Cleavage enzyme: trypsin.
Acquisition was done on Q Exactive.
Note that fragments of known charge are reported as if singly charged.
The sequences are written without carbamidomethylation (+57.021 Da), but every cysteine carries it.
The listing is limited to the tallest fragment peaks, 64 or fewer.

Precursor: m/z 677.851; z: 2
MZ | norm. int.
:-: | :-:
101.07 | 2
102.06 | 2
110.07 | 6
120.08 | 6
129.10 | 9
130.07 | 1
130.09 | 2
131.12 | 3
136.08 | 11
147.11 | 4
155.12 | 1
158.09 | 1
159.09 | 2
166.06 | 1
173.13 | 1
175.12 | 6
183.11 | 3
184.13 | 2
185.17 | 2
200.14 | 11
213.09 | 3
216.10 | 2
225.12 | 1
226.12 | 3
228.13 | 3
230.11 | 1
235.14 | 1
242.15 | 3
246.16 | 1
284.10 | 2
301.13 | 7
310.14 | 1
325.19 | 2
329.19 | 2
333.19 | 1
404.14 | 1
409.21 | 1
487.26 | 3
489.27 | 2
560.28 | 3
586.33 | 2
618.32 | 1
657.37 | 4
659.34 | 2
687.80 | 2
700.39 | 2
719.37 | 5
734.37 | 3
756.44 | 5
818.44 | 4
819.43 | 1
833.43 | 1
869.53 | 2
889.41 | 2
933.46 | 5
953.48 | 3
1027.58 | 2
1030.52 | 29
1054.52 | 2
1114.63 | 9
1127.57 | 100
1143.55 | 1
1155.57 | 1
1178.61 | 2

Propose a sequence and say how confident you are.
1) NLPPDVTENSIR: 99%

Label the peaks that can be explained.
102.06 imm. E, 158.09 y1-NH3, 175.12 y1, 200.14 a2, 213.09 int(PD), 228.13 b2, 310.14 int(PPD), 325.19 b3, 409.21 int(PPDV), 489.27 y4, 618.32 y5, 719.37 y6, 818.44 y7, 933.46 y8, 1030.52 y9, 1127.57 y10

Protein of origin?
RNA-binding protein, putative (30M24.225, Q586R7), residues 211 to 222.

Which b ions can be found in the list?
b2 and b3.

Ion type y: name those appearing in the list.
y1, y4, y5, y6, y7, y8, y9 and y10.